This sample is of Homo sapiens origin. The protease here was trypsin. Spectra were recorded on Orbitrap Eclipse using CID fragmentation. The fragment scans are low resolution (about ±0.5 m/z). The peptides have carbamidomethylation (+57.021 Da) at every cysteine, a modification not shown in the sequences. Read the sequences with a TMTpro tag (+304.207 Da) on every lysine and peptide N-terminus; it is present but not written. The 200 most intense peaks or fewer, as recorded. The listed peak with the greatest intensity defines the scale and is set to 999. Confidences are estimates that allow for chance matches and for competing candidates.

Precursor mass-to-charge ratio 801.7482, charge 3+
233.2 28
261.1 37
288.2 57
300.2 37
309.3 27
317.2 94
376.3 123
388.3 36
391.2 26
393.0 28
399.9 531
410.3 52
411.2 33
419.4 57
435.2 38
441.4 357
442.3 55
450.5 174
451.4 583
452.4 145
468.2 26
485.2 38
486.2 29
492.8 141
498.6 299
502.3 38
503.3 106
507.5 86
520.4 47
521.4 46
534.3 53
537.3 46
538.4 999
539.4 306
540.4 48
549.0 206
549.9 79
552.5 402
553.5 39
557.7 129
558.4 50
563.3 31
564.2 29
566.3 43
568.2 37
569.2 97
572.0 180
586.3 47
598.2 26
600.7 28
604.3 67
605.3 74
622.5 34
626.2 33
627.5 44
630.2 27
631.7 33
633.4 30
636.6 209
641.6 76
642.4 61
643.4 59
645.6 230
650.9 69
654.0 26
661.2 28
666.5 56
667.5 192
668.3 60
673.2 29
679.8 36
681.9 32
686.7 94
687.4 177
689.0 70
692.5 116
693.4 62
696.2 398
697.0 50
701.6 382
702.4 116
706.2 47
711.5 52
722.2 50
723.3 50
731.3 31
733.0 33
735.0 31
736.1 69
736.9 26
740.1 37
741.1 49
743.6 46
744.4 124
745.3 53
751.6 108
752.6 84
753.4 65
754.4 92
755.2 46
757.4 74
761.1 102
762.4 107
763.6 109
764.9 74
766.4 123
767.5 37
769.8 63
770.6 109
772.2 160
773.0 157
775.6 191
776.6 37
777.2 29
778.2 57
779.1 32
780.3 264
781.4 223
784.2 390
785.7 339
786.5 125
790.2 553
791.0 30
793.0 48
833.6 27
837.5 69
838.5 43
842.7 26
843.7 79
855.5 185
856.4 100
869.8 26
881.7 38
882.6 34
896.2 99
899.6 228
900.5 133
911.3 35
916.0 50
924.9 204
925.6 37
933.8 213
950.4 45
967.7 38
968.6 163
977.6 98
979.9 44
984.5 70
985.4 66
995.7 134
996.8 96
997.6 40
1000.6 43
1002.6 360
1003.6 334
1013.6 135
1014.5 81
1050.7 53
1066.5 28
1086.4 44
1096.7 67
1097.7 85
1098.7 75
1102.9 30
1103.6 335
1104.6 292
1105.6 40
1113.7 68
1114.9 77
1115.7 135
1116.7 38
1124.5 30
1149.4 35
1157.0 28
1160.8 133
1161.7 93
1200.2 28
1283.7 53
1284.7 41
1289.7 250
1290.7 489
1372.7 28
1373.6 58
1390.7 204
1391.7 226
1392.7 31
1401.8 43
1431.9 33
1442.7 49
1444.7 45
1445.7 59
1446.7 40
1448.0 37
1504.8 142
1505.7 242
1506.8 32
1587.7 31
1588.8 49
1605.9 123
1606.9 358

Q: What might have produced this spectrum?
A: AYQSTFTGETNTPYSK 0.99

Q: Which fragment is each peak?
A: 376.3 is b1+ | 399.9 is y4++ | 450.5 is y5++ | 451.4 is y1+ | 452.4 is y1+ iso1 | 507.5 is y6++ | 520.4 is y2-H2O+ | 538.4 is y2+ | 552.5 is b7++ | 572.0 is b8-H2O++ | 636.6 is b9-H2O++ | 645.6 is b9++ | 650.9 is y9++ | 667.5 is b3+ | 668.3 is b3+ iso1 | 692.5 is y10-H2O++ | 696.2 is b10++ | 701.6 is y3+ or y10++ | 754.4 is b4+ | 755.2 is b4+ iso1 | 837.5 is b5-H2O+ | 855.5 is b5+ | 856.4 is b5+ iso1 | 899.6 is y5+ | 900.5 is y5+ iso1 | 933.8 is b14++ | 1002.6 is b6+ | 1013.6 is y6+ | 1097.7 is y7-NH3+ | 1103.6 is b7+ | 1104.6 is b7+ iso1 | 1160.8 is b8+ | 1161.7 is b8+ iso1 | 1289.7 is b9+ | 1390.7 is b10+ | 1401.8 is y10+ | 1504.8 is b11+ | 1605.9 is b12+

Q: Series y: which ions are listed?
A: y1, y2, y4, y5, y6, y9 and y10.

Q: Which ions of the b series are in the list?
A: b1, b3, b4, b5, b6, b7, b8, b9, b10, b11, b12 and b14.

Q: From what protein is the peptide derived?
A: Histone-lysine N-methyltransferase 2D (KMT2D, O14686), residues 5363 to 5378.